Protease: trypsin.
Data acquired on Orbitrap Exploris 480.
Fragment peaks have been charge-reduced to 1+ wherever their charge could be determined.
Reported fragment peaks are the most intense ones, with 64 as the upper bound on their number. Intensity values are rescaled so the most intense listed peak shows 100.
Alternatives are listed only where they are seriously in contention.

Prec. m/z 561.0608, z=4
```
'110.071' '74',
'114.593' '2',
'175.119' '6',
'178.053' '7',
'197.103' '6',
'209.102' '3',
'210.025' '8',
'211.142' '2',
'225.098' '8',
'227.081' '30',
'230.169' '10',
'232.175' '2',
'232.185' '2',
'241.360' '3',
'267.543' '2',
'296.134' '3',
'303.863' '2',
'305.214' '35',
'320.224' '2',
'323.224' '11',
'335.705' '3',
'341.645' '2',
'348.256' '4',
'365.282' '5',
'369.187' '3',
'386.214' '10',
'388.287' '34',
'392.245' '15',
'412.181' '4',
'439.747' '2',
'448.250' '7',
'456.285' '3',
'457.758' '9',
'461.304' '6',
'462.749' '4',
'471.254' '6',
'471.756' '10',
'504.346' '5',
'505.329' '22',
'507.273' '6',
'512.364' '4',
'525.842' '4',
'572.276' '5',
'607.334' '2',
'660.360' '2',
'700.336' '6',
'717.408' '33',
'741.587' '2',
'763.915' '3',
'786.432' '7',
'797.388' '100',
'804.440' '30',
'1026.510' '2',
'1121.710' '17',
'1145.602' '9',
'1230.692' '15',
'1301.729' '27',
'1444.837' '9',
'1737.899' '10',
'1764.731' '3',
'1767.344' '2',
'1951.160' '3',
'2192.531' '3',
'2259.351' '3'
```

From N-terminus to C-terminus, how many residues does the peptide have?
Number of residues: 16.

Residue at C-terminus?
That is arginine (R).

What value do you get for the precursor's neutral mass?
It is 2240.214 Da, since (m/z − 1.00728) × 4 gives that value.

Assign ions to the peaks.
175.119 y1 +R; 386.214 y3 +PN; 572.276 y5 +GE; 700.336 y7 +GA; 797.388 y8 +P; 392.245 b1 +[TMTpro]-S; 505.329 b2 +L; 717.408 b4 +PD; 804.440 b5 +S; 471.254 b6 2+ +H; 1444.837 b8 +AK[TMTpro]; 369.187 y3-NH3; 786.432 b5-H2O; 197.103 int SH-CO; 209.102 int HA; 211.142 int LP; 225.098 int SH; 296.134 int SHA; 412.181 int PGAGE; 504.346 int AK[TMTpro]; 110.071 H immonium; 305.214 whole tag

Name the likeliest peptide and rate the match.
{"[TMTpro]-SLPDSHAK[TMTpro]PGAGEPNR": "confident, 99%"}